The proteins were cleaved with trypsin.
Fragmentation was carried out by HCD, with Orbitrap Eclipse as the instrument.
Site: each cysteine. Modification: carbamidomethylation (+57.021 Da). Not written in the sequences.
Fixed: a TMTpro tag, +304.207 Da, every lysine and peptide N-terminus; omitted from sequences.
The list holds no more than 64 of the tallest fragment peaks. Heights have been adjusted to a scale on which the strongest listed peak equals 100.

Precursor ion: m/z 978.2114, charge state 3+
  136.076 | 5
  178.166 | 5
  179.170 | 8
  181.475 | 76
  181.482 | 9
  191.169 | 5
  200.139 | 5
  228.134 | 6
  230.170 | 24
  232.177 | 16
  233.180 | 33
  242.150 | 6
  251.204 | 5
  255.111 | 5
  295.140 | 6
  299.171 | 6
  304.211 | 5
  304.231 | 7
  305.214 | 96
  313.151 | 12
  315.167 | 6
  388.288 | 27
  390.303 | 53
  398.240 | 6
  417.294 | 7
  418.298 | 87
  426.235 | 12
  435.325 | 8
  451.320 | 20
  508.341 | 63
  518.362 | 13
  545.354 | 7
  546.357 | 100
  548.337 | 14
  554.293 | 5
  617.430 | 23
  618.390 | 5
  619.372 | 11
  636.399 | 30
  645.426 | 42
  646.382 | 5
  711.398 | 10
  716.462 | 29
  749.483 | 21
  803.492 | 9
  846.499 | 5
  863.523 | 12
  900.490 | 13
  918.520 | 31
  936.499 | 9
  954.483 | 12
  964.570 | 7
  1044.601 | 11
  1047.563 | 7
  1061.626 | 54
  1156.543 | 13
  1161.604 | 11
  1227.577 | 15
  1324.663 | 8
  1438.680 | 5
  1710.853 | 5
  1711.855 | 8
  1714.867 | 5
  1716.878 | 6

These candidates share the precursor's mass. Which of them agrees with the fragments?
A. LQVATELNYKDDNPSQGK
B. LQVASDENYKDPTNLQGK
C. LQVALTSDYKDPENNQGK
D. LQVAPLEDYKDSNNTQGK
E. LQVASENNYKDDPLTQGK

B = LQVASDENYKDPTNLQGK.

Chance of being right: 99%
Matched peaks: 136.076 (immonium Y), 200.139 (internal QV-CO), 228.134 (internal QV), 242.150 (internal LQ), 295.140 (internal PTN-H2O), 299.171 (internal QVA), 305.214 (tag ion), 313.151 (internal PTN), 390.303 (a1), 418.298 (b1), 426.235 (internal PTNL), 451.320 (y1), 508.341 (y2), 518.362 (a2), 546.357 (b2), 548.337 (internal KD), 554.293 (internal PTNLQ), 617.430 (a3), 618.390 (y3-H2O), 619.372 (y3-NH3), 636.399 (y3), 645.426 (b3), 711.398 (internal YKD), 716.462 (b4), 749.483 (y4), 803.492 (b5), 846.499 (y5-NH3), 863.523 (y5), 918.520 (b6), 936.499 (b11++), 964.570 (y6), 1044.601 (y7-NH3), 1047.563 (b7), 1061.626 (y7), 1161.604 (b8), 1324.663 (b9)